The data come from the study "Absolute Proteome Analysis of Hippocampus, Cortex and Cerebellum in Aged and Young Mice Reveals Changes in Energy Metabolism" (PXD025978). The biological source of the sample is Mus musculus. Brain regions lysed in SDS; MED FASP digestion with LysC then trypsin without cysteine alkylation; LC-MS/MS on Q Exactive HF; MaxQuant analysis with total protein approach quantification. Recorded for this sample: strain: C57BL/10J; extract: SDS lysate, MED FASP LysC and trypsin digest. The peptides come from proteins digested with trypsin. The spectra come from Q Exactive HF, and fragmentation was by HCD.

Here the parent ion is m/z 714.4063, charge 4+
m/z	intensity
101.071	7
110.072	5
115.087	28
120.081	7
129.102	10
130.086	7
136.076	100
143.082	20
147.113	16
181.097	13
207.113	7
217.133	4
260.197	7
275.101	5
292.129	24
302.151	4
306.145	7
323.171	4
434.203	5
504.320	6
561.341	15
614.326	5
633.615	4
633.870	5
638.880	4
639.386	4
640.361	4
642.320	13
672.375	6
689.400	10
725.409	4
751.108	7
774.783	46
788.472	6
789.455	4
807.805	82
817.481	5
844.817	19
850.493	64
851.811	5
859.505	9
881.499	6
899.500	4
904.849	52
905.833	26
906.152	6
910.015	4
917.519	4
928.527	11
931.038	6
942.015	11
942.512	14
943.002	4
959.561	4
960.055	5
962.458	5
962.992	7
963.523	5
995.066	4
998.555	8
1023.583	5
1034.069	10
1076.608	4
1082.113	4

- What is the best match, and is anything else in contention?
  AAYQVAALPRGSRVEIEAIAVQGPFIK, probability 0.99

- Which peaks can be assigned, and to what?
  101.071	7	Q immonium
110.072	5	?
115.087	28	a2
120.081	7	F immonium
129.102	10	y1-H2O
130.086	7	y1-NH3
136.076	100	Y immonium
143.082	20	b2
147.113	16	y1
181.097	13	?
207.113	7	?
217.133	4	?
260.197	7	y2
275.101	5	?
292.129	24	int(YQ)
302.151	4	int(GPF)
306.145	7	b3
323.171	4	?
434.203	5	b4
504.320	6	y4
561.341	15	y5
614.326	5	?
633.615	4	?
633.870	5	?
638.880	4	?
639.386	4	?
640.361	4	?
642.320	13	?
672.375	6	y6-NH3
689.400	10	y6
725.409	4	?
751.108	7	y21+++
774.783	46	y22+++
788.472	6	y7
789.455	4	?
807.805	82	y23+++
817.481	5	?
844.817	19	?
850.493	64	y24+++
851.811	5	?
859.505	9	y8
881.499	6	?
899.500	4	?
904.849	52	y25+++
905.833	26	?
906.152	6	?
910.015	4	?
917.519	4	?
928.527	11	y26+++
931.038	6	?
942.015	11	b18++
942.512	14	b18++ isotope
943.002	4	?
959.561	4	?
960.055	5	?
962.458	5	?
962.992	7	?
963.523	5	?
995.066	4	?
998.555	8	b19++
1023.583	5	b10-H2O
1034.069	10	b20++
1076.608	4	?
1082.113	4	y20-NH3++

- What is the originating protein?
  2-iminobutanoate/2-iminopropanoate deaminase (Rida, P52760), residues 108 to 134.

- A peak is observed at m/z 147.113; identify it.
  The peak at m/z 147.113 is y1: the last residue (K), charge 1+.

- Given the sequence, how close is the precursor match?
  The calculated m/z is 714.4039, so the error is +3.4 ppm.

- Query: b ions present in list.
  b2, b3, b4, b18, b19 and b20.